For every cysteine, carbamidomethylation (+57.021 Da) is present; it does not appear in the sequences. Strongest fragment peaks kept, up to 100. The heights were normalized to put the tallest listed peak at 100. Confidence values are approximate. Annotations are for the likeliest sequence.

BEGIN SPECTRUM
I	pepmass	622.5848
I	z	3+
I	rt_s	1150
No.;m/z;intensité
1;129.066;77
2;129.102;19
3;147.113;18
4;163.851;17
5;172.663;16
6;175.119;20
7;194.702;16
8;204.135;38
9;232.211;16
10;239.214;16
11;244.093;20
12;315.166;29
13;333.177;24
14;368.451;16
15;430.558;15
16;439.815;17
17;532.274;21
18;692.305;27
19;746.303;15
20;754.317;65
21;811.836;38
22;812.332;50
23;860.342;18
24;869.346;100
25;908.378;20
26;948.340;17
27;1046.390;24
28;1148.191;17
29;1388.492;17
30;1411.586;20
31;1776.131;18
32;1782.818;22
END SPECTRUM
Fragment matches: 147.113 y1+ +K | 204.135 y2+ +G | 333.177 y3+ +E | 532.274 y5+ +AQ | 692.305 y6+ +C | 908.378 y8+ +SE | 754.317 y13++ | 811.836 y14++ +D | 869.346 y15++ +D | 129.066 b2+ +GA | 244.093 b3+ +D | 129.102 y1-H2O+ | 315.166 y3-H2O+ | 860.342 y15-H2O++ | 1388.492 b13-NH3+ | 812.332 y14++ M+1
Ranking: {"GADDGCRPESECAQEGK": "secure, 99%"}
Calculated monoisotopic mass: 1864.7316 Da | Matched intensity: 67% | Bond coverage: 9 of 16 | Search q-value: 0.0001 | Protein: Disintegrin and metalloproteinase domain-containing protein 10 (adam10a, A0A671Y6J8) | Position in protein: 537-553 | Taxon: Sparus aurata | Precursor neutral mass: 1864.733 Da

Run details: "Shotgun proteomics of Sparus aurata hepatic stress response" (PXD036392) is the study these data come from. organism=Sparus aurata. The sample: material: liver; trial: net handling; time: 45 days. Digest: trypsin. The measurements were made on Q Exactive.